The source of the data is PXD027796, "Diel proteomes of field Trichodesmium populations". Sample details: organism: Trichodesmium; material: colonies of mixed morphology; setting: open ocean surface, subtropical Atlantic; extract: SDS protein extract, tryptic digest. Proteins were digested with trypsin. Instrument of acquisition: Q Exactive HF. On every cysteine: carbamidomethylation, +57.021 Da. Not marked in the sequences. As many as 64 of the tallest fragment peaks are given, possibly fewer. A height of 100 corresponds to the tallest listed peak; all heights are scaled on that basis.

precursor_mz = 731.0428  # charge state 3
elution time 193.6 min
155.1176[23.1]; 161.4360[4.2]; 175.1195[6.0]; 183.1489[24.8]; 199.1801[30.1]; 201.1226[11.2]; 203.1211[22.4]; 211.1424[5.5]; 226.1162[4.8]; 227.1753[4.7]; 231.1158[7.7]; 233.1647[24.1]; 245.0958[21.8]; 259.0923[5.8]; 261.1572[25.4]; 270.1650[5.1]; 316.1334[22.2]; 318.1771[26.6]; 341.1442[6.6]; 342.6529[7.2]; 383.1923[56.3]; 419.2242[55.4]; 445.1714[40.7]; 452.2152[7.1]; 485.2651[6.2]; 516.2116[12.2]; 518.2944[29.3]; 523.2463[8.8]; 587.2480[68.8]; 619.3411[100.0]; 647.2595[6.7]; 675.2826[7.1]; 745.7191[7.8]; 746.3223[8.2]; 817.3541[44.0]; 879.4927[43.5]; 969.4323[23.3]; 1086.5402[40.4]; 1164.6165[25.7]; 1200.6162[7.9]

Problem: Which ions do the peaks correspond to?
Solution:
m/z 261.1572: y2 +NK
m/z 318.1771: y3 +G
m/z 419.2242: y4 +T
m/z 518.2944: y5 +V
m/z 619.3411: y6 +T
m/z 879.4927: y8 +FI
m/z 1164.6165: y11 +GDL
m/z 231.1158: b2 +VM
m/z 675.2826: b6
m/z 746.3223: b7 +A
m/z 817.3541: b8 +A
m/z 203.1211: a2
m/z 183.1489: int(PL-CO)
m/z 201.1226: int(TV)
m/z 211.1424: int(PL)
m/z 245.0958: int(PM[Oxidation])
m/z 316.1334: int(PM[Oxidation]A)
m/z 383.1923: int(PLGD)
m/z 445.1714: int(PM[Oxidation]AE)
m/z 516.2116: int(PM[Oxidation]AEA)
m/z 587.2480: int(PM[Oxidation]AEAA)

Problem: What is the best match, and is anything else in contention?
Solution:
1. VMPM[Oxidation]AEAAPLGDLFITVTGNK: probable
2. VM[Oxidation]PMAEAAPLGDLFITVTGNK: unlikely

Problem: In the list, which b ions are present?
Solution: b2, b6, b7 and b8.